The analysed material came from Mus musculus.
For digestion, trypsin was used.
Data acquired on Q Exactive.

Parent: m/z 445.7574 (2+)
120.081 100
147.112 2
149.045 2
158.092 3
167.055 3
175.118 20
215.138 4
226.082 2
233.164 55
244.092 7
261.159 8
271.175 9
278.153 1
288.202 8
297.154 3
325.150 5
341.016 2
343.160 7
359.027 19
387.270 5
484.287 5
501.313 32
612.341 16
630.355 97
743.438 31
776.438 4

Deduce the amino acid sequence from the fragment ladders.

The precursor sits at m/z 445.7574 with charge 2+, so the neutral mass is 889.500 Da.

Starting from water plus a proton (19.018), the y series reads from the C-terminus:
y1 175.118: +156.100 = R
y2 288.202: +113.084 = L/I
y3 387.270: +99.068 = V
y5 630.355: +243.085 = a gap (could be D + Q, or E + N, or G + W, in either order)
y6 743.438: +113.083 = L/I
From the last y ion up to MH+: 147.07 = F

Sequence with mass gaps: FL[243.085]VLR. Each L may be isoleucine.

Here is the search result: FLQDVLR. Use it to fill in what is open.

Gap 243.085 -> QD (243.086)
Calculated mass 889.502 Da; observed 889.500 Da.

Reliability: 99%
Peak annotations: 175.12 y1+; 288.20 y2+; 387.27 y3+; 630.36 y5+; 743.44 y6+; 261.16 b2+; 158.09 y1-NH3+; 271.18 y2-NH3+; 484.29 y4-H2O+; 612.34 y5-H2O+; 233.16 a2+; 244.09 int QD; 343.16 int QDV; 120.08 immonium F